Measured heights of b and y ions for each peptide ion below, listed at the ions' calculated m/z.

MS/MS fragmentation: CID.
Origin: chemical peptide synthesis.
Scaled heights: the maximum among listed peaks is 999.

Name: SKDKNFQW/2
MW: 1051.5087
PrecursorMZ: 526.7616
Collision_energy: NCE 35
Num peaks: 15
205.097 450 y1
216.134 255 b2
331.161 137 b3
333.156 98 y2
360.687 78 b6^2+
424.717 450 b7^2+
459.256 157 b4
480.224 118 y3
483.246 157 y7^2+
573.299 118 b5
594.267 39 y4
720.367 235 b6
722.362 176 y5
837.389 940 y6
848.426 999 b7

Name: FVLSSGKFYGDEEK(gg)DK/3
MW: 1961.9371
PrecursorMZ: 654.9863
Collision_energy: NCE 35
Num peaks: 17
247.144 90 b2
360.228 20 b3
447.260 20 b4
467.709 20 y7^2+
504.278 20 y3
534.292 30 b5
622.775 20 y9^2+
633.320 40 y4
715.333 150 y11^2+
730.341 10 b13^2+
758.849 110 y12^2+
762.363 10 y5
802.365 310 y13^2+
858.907 999 y14^2+
877.390 20 y6
908.442 30 y15^2+
934.411 20 y7

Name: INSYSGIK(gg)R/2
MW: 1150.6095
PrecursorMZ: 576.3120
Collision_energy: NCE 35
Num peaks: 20
175.119 70 y1
228.134 290 b2
315.166 190 b3
337.701 20 y5^2+
417.257 350 y2
419.233 30 y6^2+
462.749 310 y7^2+
478.230 40 b4
489.256 10 b8^2+
519.770 609 y8^2+
530.341 150 y3
565.262 50 b5
587.362 539 y4
622.283 20 b6
674.394 999 y5
735.367 50 b7
837.458 549 y6
924.490 909 y7
977.505 110 b8
1038.533 60 y8

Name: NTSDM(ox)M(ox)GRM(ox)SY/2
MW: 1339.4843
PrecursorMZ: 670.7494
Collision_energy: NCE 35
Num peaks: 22
216.098 163 b2
269.113 116 y2
416.149 116 y3
418.157 70 b4
462.175 46 y7^2+
463.179 46 b8^2+
519.688 70 y8^2+
536.696 349 b9^2+
563.204 999 y9^2+
565.192 93 b5
572.250 163 y4
580.212 674 b10^2+
613.728 581 y10^2+
629.271 651 y5
712.228 70 b6
769.249 23 b7
776.307 232 y6
923.342 256 y7
925.350 232 b8
1038.369 349 y8
1072.386 93 b9
1125.401 627 y9

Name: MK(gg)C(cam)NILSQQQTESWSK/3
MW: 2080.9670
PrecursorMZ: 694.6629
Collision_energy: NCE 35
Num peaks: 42
234.145 240 y2
254.132 10 y4^2+
318.653 10 y5^2+
324.633 10 b4^2+
369.177 10 y6^2+
374.186 150 b2
381.175 160 b5^2+
420.224 300 y3
433.206 40 y7^2+
437.717 410 b6^2+
481.233 170 b7^2+
497.235 180 y8^2+
507.256 739 y4
534.216 70 b3
545.263 380 b8^2+
561.265 310 y9^2+
604.781 929 y10^2+
609.292 989 b9^2+
636.299 440 y5
648.259 120 b4
661.323 370 y11^2+
673.321 999 b10^2+
717.865 50 y12^2+
723.845 310 b11^2+
737.346 919 y6
761.343 799 b5
774.886 50 y13^2+
788.366 579 b12^2+
831.882 210 b13^2+
854.902 260 y14^2+
865.405 779 y7
874.427 869 b6
924.922 290 b14^2+
961.459 320 b7
968.438 240 b15^2+
975.971 140 y15^2+
993.464 490 y8
1089.518 170 b8
1121.522 150 y9
1208.554 430 y10
1217.577 70 b9
1321.638 40 y11

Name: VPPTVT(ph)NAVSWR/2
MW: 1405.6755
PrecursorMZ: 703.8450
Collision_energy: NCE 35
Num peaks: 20
361.198 30 y2
395.229 20 b4
448.230 130 y3
457.200 10 y7^2+
494.297 40 b5
547.299 60 y4
557.258 90 y9^2+
605.784 250 y10^2+
618.336 60 y5
654.311 999 y11^2+
675.311 140 b6
732.379 50 y6
789.354 20 b7
860.391 40 b8
913.393 30 y7
959.460 50 b9
1012.461 10 y8
1113.509 40 y9
1210.562 160 y10
1232.571 10 b11

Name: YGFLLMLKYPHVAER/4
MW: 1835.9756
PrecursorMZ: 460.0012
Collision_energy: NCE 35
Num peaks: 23
221.092 50 b2
306.167 20 y5^2+
354.693 10 y6^2+
368.160 10 b3
371.545 10 y9^3+
375.199 40 y3
415.225 30 y10^3+
436.225 40 y7^2+
452.920 70 y11^3+
474.267 50 y4
488.269 20 b12^3+
490.615 170 y12^3+
500.272 30 y8^2+
539.638 579 y13^3+
554.962 30 b14^3+
556.814 70 y9^2+
558.645 999 y14^3+
594.329 10 b5
622.334 100 y10^2+
678.876 70 y11^2+
682.365 30 b11^2+
708.379 20 y6
735.419 10 y12^2+

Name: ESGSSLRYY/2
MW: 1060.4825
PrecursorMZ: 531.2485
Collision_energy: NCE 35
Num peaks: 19
182.081 390 y1
217.082 40 b2
274.103 10 b3
345.145 869 y2
351.184 20 y5^2+
361.135 40 b4
394.701 90 y6^2+
423.211 130 y7^2+
440.712 230 b8^2+
448.167 60 b5
466.727 30 y8^2+
501.246 999 y3
561.251 30 b6
614.330 579 y4
701.362 579 y5
717.353 130 b7
788.394 60 y6
845.415 200 y7
880.416 190 b8

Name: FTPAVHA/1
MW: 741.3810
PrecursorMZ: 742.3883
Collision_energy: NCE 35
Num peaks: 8
227.114 180 y2
326.182 110 y3
397.219 30 y4
417.213 90 b4
494.272 999 y5
516.282 160 b5
595.320 60 y6
653.341 769 b6

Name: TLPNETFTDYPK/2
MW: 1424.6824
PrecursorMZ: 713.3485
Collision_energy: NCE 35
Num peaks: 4
407.229 20 y3
606.283 999 y10^2+
871.420 10 y7
1211.558 60 y10

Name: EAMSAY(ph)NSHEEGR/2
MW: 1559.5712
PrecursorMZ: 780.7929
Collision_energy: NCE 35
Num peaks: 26
232.140 130 y2
332.127 20 b3
357.662 30 y6^2+
361.183 210 y3
419.159 50 b4
490.226 470 y4
536.184 90 b9^2+
571.717 160 y9^2+
600.705 20 b10^2+
615.233 999 y10^2+
627.284 260 y5
665.226 60 b11^2+
680.753 889 y11^2+
714.317 380 y6
716.272 390 y12^2+
733.226 30 b6
828.359 549 y7
847.269 30 b7
934.301 20 b8
1071.389 759 y8
1142.426 250 y9
1200.403 110 b10
1229.458 150 y10
1329.445 130 b11
1360.499 50 y11
1386.467 70 b12